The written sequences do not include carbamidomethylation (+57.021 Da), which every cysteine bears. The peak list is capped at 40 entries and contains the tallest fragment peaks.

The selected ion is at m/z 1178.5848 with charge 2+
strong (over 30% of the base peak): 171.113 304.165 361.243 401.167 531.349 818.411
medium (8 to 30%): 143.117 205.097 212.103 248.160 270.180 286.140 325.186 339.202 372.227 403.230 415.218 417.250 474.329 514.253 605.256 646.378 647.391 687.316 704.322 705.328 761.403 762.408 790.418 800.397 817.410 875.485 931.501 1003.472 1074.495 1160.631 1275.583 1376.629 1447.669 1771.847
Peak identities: 171.113 b2 | 1376.629 y13 | 143.117 a2 | 339.202 b4-H2O | 1771.847 y17 | 270.180 b3 | 1275.583 y12 | 403.230 y4 | 1003.472 y9 | 1447.669 y14
Likeliest peptide: AVVSLDPNLATSNAENLEDAANK [90%]
Explained intensity: 19%; Cleavages seen: 8 of 22; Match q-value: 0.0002

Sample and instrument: The digestion used trypsin. Mass spectrometer used: Orbitrap Fusion Lumos.